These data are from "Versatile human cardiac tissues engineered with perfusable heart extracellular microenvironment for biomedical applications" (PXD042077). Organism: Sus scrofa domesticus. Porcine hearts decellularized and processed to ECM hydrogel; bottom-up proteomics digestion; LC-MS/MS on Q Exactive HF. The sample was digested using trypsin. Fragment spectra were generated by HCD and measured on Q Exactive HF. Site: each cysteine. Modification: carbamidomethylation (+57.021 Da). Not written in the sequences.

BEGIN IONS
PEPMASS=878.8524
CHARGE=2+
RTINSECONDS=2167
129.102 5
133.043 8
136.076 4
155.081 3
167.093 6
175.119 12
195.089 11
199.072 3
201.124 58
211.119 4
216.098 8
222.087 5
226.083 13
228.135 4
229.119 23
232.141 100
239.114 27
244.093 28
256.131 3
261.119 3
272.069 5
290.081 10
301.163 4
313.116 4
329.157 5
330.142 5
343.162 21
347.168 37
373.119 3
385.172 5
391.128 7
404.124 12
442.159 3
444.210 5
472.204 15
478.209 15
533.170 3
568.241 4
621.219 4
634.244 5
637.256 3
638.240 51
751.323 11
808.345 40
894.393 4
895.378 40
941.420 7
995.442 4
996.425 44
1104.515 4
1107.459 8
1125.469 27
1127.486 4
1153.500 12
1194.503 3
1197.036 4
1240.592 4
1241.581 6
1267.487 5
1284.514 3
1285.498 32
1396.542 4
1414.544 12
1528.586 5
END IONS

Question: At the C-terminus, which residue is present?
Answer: Arginine, i.e. R.

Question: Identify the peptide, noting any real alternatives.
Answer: DINECETSGICMN[+0.9840]GR
Confidence: 99%

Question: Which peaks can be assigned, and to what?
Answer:
* 133.043 = immonium C(cam)
* 175.119 = y1
* 201.124 = a2
* 216.098 = internal-NE-CO
* 226.083 = internal-NE-H2O
* 228.135 = internal-IN
* 229.119 = b2
* 232.141 = y2
* 244.093 = internal-NE
* 272.069 = internal-EC-H2O
* 290.081 = internal-EC
* 329.157 = y3-H2O
* 330.142 = y3-NH3
* 343.162 = b3
* 347.168 = y3
* 373.119 = internal-CET-H2O
* 391.128 = internal-CET
* 404.124 = internal-NEC
* 444.210 = a4
* 472.204 = b4
* 478.209 = y4
* 533.170 = internal-NECE
* 621.219 = y5-NH3
* 634.244 = y11-H2O++
* 638.240 = y5
* 751.323 = y6
* 808.345 = y7
* 895.378 = y8
* 996.425 = y9
* 1107.459 = y10-H2O
* 1125.469 = y10
* 1267.487 = y11-H2O
* 1285.498 = y11
* 1396.542 = y12-H2O
* 1414.544 = y12
* 1528.586 = y13

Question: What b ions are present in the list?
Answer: b2, b3 and b4.

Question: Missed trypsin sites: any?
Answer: No.